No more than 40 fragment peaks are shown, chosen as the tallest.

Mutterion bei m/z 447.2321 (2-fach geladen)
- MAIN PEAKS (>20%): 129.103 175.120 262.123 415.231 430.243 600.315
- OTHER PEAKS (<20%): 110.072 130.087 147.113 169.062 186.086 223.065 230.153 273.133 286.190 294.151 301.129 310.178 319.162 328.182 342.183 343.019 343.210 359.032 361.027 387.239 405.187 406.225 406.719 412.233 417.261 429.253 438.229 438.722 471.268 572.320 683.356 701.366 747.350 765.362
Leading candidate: KRADEM(ox)K
Probability correct: 99%
Modified residues: oxidation on M6
Elemental formula: C35H64N12O13S
Monoisotopic mass: 892.4437 Da
Mass error: +6.7 ppm
Explained intensity: 43%
Bonds covered: 4 of 6
Stretches of unproven order: R2-D4
Annotation: 147.113 [y1]; 294.151 [y2]; 765.362 [y6]; 471.268 [b4]; 600.315 [b5]; 747.350 [b6]; 129.103 [y1-H2O]; 130.087 [y1-NH3]; 230.153 [y2-CH4SO]; 405.187 [y3-H2O]; 701.366 [y6-CH4SO]; 683.356 [b6-CH4SO]; 572.320 [a5]; 415.231 [precursor-CH4SO++]; 438.229 [precursor-H2O++]; 438.722 [precursor-NH3++]

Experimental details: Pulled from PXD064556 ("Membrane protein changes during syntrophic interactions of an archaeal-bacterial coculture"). The study covers Nitratidesulfovibrio vulgaris str. Hildenborough and Methanococcus maripaludis S2. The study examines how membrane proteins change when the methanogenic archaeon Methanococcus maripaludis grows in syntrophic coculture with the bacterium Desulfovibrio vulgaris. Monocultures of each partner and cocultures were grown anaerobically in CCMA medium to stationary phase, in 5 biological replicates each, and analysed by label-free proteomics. Stationary-phase cells pelleted, washed, sonicated in Tris; 100 µg protein reduced, alkylated and trypsin-digested by protein aggregation capture; peptides analysed by EASY nanoLC1000 with Orbitrap Exploris 480 MS/MS, label-free. Experimental condition: material: whole cells; medium: CCMA medium, anaerobic, 37 °C; time: stationary phase. The digestion used trypsin. MS2 spectra: HCD, acquired on Orbitrap Exploris 480.